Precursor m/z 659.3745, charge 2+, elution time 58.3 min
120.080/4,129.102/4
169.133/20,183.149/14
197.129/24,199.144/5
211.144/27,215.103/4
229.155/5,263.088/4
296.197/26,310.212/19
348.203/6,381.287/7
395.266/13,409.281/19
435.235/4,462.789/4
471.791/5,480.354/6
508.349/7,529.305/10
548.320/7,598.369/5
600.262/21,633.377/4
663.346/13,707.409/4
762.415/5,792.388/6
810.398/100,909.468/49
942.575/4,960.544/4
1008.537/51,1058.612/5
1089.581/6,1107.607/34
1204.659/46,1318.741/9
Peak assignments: 263.088: y2, 600.262: y5, 810.398: y7, 909.468: y8, 1008.537: y9, 1107.607: y10, 1204.659: y11, 211.144: b2, 310.212: b3, 409.281: b4, 508.349: b5, 942.575: b9, 471.791: b9^2, 792.388: y7-H2O, 462.789: b9-H2O^2, 183.149: a2, 381.287: a4, 480.354: a5, 169.133: internal PV-CO, 197.129: internal PV, 199.144: internal VV, 296.197: internal PVV, 348.203: internal PLH, 395.266: internal PVVV, 435.235: internal PLHS, 548.320: internal PLHSL, 663.346: internal PLHSLD
Rank 1: LPVVVPLHSLDE
Confidence: confident, 99%
Could also be: none close
Chemical formula: C61H100N14O18
Mass error: +0.3 ppm
Intensity explained: 89%
Cleavages seen: 8 of 11
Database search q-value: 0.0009
Protein: ATP-dependent clpX-like chaperone, mitochondrial (CLPX, O76031)
Species: Homo sapiens
Precursor neutral mass: 1316.734 Da
Residues whose order the peaks leave open: P6-L7, H8-S9, D11-E12

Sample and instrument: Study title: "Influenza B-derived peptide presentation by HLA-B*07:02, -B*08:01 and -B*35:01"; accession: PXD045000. The sample comes from Homo sapiens. Keep in mind that nobody digested this sample with a protease before measuring it. The measurements were made on Q Exactive.